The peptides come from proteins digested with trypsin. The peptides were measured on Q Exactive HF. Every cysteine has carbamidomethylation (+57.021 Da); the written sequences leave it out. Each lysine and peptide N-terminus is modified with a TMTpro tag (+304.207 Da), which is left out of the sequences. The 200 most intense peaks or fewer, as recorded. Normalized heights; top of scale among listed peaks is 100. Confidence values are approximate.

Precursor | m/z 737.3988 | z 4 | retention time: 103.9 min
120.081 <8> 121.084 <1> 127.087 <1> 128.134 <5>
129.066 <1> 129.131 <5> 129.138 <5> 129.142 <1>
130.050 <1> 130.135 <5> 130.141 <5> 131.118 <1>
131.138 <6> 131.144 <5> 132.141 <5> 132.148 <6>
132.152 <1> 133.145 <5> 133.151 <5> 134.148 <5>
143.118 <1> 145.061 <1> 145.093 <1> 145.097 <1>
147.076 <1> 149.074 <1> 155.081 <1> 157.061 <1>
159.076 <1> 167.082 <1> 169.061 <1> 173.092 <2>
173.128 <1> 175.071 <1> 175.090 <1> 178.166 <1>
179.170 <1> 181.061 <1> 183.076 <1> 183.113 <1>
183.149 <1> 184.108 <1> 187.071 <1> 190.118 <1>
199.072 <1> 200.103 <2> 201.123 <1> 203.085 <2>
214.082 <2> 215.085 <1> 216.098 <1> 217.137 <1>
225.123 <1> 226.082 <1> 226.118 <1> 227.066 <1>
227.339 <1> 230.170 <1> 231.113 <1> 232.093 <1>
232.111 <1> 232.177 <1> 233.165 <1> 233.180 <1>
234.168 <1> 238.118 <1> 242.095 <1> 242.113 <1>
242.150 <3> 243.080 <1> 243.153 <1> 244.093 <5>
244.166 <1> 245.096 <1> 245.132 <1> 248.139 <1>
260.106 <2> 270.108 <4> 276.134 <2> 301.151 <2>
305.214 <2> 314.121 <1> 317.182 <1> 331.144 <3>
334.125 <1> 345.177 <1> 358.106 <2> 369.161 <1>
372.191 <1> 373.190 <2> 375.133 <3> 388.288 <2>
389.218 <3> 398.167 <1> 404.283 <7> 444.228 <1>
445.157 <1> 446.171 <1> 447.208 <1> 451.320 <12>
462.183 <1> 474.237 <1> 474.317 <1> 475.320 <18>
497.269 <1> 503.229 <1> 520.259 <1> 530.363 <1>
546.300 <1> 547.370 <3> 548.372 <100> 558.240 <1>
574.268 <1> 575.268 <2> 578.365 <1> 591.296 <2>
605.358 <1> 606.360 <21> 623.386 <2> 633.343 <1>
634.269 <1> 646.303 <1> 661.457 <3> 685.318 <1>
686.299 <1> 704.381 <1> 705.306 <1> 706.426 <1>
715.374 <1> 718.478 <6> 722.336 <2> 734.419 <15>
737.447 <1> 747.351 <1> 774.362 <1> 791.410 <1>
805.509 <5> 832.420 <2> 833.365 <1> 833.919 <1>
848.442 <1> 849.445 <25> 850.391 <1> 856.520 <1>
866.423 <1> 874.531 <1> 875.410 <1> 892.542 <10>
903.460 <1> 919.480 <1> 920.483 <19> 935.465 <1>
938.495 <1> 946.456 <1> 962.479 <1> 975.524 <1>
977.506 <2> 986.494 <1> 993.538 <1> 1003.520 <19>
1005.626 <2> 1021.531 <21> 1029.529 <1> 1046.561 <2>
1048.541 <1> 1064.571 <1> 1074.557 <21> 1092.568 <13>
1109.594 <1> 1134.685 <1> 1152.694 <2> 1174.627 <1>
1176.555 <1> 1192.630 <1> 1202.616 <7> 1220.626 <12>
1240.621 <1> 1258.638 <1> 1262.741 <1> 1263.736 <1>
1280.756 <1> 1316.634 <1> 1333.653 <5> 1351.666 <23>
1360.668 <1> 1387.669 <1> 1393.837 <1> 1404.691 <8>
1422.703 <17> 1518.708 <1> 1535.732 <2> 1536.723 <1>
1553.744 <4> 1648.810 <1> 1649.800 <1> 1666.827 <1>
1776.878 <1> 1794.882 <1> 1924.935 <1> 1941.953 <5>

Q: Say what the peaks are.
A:
y1	451.320
y2	548.372
y3	661.457
y4	718.478
y5	805.509
y6	892.542
y7	1005.626
y8	1152.694
y9	1280.756
y10	1393.837
b1	404.283
b2	475.320
b3	606.360
b4	734.419
b5	849.445
b6	920.483
b7	1021.531
b8	1092.568
b9	1220.626
b10	1351.666
b11	1422.703
b12	1553.744
b13	1666.827
b14	1794.882
b15	1941.953
y2-H2O	530.363
y6-H2O	874.531
y8-H2O	1134.685
y9-H2O	1262.741
b5-NH3	832.420
b6-NH3	903.460
b7-H2O	1003.520
b8-H2O	1074.557
b9-H2O	1202.616
b10-H2O	1333.653
b11-H2O	1404.691
b12-H2O	1535.732
b13-H2O	1648.810
b14-H2O	1776.878
b15-NH3	1924.935
a3	578.365
a4	706.426
a7	993.538
a8	1064.571
a9	1192.630
internal-SG	145.061
internal-AT-CO	145.097
internal-SS-CO	147.076
internal-AT-H2O	155.081
internal-SS-H2O	157.061
internal-DA-CO	159.076
internal-AT	173.092
internal-IS-CO	173.128
internal-SS	175.071
internal-AM-CO	175.090
internal-IS-H2O	183.113
internal-DA	187.071
internal-AQ	200.103
internal-IS	201.123
internal-AM	203.085
internal-SSG-H2O	214.082
internal-QD-CO	216.098
internal-ML-CO	217.137
internal-SSG	232.093
internal-MQ-CO	232.111
internal-LQ	242.150
internal-QD	244.093
internal-ML	245.132
internal-QF-CO	248.139
internal-MQ	260.106
internal-QF	276.134
internal-TAQ	301.151
internal-AMQ	331.144
internal-MAM	334.125
internal-ISSG	345.177
internal-MLQ	373.190
internal-MQD	375.133
internal-LQF	389.218
internal-AMLQ	444.228
internal-AMQD	446.171
internal-MAML	447.208
internal-QMAM	462.183
internal-MLQF	520.259
imm F	120.081
whole tag	305.214
reporter ion	128.134
reporter ion	129.131
reporter ion	129.138
reporter ion	129.142
reporter ion	130.135
reporter ion	130.141
reporter ion	131.138
reporter ion	131.144
reporter ion	132.141
reporter ion	132.148
reporter ion	132.152
reporter ion	133.145
reporter ion	133.151
reporter ion	134.148
imm F iso1	121.084
internal-SSG-H2O iso1	215.085
internal-LQ iso1	243.153
internal-QD iso1	245.096
y9-H2O iso1	1263.736
b12-H2O iso1	1536.723
b13-H2O iso1	1649.800

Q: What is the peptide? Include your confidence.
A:
1. VAMQDATAQMAMLQFISSGLPK [0.99]